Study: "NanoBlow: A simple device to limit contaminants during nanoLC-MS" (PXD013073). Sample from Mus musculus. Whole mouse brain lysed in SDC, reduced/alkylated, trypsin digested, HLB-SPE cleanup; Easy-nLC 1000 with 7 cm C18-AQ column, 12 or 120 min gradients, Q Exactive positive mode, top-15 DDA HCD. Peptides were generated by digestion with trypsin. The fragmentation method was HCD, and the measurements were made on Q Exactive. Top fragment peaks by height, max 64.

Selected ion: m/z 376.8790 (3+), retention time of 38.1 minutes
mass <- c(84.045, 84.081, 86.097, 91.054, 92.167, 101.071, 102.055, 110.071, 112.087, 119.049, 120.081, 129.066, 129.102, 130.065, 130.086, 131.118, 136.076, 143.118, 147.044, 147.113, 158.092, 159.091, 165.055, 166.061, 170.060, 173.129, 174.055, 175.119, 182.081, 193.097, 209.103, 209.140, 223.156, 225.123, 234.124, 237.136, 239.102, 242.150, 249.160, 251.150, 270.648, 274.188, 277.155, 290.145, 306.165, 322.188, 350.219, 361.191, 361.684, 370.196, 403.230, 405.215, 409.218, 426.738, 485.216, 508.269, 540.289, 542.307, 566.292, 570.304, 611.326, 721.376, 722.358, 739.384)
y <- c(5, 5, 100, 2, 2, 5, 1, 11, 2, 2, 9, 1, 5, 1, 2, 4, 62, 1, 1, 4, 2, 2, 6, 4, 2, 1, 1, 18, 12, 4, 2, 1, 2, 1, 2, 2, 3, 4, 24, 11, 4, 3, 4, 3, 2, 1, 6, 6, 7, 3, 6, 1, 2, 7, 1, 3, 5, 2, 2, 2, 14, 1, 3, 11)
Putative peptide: IYIQAHIDR, 99%
Explained intensity: 77% | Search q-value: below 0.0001 | Species: Mus musculus | Order not shown by the fragments: none
Ion assignments:
m/z 84.045: Q-NH3 immonium
m/z 86.097: L/I immonium
m/z 101.071: Q immonium
m/z 110.071: H immonium
m/z 112.087: R-NH3 immonium
m/z 136.076: Y immonium
m/z 158.092: y1-NH3
m/z 175.119: y1
m/z 209.103: internal AH
m/z 223.156: internal HI-CO
m/z 242.150: internal IQ
m/z 249.160: a2
m/z 251.150: internal HI
m/z 270.648: y4++
m/z 277.155: b2
m/z 290.145: y2
m/z 306.165: y5++
m/z 322.188: internal AHI
m/z 361.191: y6-H2O++
m/z 361.684: y6-NH3++
m/z 370.196: y6++
m/z 403.230: y3
m/z 405.215: internal YIQ
m/z 426.738: y7++
m/z 508.269: y8++
m/z 540.289: y4
m/z 611.326: y5
m/z 721.376: y6-H2O
m/z 722.358: y6-NH3
m/z 739.384: y6